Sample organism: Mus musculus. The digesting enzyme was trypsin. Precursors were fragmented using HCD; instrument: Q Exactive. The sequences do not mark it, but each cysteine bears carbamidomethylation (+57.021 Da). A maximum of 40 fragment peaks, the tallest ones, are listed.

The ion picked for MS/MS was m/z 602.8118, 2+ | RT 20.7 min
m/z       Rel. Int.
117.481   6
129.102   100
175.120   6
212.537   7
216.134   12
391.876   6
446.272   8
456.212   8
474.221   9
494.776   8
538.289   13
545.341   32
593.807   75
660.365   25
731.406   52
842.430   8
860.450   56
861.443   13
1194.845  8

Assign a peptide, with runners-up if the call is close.
ESKEADVATVR [almost certain]

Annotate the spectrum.
175.12 -> y1 | 446.27 -> y4 | 545.34 -> y5 | 660.37 -> y6 | 731.41 -> y7 | 860.45 -> y8 | 494.78 -> y9++ | 538.29 -> y10++ | 474.22 -> b4 | 456.21 -> b4-H2O | 593.81 -> precursor-H2O++ | 216.13 -> internal-SK

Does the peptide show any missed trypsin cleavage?
1 altogether: after K3.

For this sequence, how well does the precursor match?
The error is -0.4 ppm, given a calculated m/z of 602.8120.

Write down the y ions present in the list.
y1, y4, y5, y6, y7, y8, y9 and y10.

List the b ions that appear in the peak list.
b4.